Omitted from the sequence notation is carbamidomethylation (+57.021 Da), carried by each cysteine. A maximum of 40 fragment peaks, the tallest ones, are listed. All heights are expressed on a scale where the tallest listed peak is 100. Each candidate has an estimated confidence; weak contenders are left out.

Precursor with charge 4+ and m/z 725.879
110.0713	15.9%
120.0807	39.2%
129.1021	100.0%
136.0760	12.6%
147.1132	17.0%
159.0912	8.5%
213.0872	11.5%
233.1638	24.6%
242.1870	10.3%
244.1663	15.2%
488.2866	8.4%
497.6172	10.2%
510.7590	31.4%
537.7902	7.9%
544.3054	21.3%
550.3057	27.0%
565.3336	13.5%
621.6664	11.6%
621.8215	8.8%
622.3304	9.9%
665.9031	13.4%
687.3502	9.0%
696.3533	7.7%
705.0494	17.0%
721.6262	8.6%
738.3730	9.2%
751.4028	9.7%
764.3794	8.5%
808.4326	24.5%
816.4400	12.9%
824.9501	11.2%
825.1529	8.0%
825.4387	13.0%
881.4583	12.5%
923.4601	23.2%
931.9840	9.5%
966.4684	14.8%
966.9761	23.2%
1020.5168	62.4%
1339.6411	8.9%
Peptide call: FLKPVELRLPHCASMTPDGWSFALK
ID confidence: fairly high, 90%
Mods: only the fixed ones | Chemical formula: C134H206N34O34S2 | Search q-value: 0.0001 | Source protein: Zona occludens protein 1 (Tjp1, B9EHJ3) | Protein positions: 1624-1648 | Species: Mus musculus | Observed mass: 2899.487 Da | Order taken from the database: F1-H11, M15-T16, S21-L24
Peaks accounted for:
- 110.07: Imm-H
- 120.08: Imm-F
- 129.10: y1-H2O
- 147.11: y1
- 159.09: Imm-W
- 213.09: int(PD)
- 233.16: a2
- 242.19: y2-H2O
- 497.62: b12+++
- 510.76: y9++
- 550.31: b14+++
- 565.33: y5
- 665.90: b11++
- 721.63: parent-NH3++++
- 751.40: y6
- 808.43: y7
- 816.44: b14-NH3++
- 824.95: b14++
- 881.46: b15-H2O++
- 923.46: y8
- 931.98: b16-H2O++
- 1020.52: y9
- 1339.64: y12

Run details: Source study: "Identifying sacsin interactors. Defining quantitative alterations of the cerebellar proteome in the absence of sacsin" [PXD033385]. The study's record names Homo sapiens and Mus musculus. Mouse cerebellum lysed in 8 M urea, in-solution trypsin digestion, label-free nLC-ESI-MS/MS on Orbitrap Exploris 480; sacsin immunoprecipitation eluates from differentiated SH-SY5Y cells analysed on Q Exactive HF. Conditions of this sample: strain: C57BL/6; material: cerebellum; genotype: wild type; extract: whole tissue lysate (8 M urea); method: Orbitrap Exploris 480. Proteolysis was carried out with trypsin. For these spectra the fragmentation method was HCD.